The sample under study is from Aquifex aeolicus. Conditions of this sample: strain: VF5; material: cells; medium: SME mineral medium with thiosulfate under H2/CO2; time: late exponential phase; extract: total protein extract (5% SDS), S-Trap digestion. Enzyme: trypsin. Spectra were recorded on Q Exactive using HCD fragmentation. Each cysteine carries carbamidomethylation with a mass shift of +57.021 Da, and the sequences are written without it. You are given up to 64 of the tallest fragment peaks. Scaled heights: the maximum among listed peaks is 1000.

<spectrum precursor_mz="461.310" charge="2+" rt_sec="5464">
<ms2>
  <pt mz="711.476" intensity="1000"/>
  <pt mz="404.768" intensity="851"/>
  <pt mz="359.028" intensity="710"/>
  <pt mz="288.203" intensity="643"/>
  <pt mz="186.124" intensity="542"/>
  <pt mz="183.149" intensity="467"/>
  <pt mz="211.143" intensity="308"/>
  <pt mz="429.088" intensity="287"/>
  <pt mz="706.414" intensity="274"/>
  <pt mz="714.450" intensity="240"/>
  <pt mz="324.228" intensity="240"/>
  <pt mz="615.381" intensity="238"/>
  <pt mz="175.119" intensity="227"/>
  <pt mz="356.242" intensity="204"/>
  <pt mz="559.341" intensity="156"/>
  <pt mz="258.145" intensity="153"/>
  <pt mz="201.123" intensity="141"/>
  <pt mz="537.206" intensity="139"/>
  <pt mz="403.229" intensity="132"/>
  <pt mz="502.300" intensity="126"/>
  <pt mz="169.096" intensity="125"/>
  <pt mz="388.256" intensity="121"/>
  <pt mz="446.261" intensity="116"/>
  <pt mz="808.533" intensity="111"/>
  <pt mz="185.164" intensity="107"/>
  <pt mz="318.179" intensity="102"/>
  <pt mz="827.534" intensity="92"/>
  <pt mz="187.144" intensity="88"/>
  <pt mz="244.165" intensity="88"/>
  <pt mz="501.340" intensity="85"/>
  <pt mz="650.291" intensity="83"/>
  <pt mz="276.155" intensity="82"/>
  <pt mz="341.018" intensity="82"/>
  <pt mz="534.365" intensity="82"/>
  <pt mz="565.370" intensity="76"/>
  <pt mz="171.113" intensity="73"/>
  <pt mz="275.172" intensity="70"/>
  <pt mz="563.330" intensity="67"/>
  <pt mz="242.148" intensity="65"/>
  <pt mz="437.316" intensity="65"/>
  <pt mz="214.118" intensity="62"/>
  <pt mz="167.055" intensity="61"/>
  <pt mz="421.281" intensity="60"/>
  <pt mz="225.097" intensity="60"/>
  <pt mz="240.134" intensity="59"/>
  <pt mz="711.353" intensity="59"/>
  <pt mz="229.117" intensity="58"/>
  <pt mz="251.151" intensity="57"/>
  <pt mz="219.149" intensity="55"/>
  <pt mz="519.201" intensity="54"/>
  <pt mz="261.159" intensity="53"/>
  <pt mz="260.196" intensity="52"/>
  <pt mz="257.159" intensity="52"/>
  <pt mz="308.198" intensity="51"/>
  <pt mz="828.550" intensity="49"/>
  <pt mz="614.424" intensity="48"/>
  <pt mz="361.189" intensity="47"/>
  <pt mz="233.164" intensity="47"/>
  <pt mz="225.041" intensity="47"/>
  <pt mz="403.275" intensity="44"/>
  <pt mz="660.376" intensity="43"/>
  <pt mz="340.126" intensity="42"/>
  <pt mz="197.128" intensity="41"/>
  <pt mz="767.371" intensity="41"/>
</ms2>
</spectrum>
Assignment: LPPLIIQK
Posterior probability: 99%
Mods: none
Calculated mass: 920.6059 Da
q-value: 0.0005
From protein: Acetylornithine aminotransferase (argD, O66442)
Position in protein: 355-362
Termini: one end was not made by the enzyme
Interpreted peaks: 183.149 a2, 211.143 b2, 257.159 y2-H2O, 258.145 y2-NH3, 275.172 y2, 308.198 b3, 324.228 internal-PLI, 356.242 y6++, 388.256 y3, 403.275 b4-H2O, 404.768 y7++, 421.281 b4, 437.316 internal-PLII, 501.340 y4, 534.365 b5, 565.370 internal-PLIIQ, 614.424 y5, 711.476 y6, 808.533 y7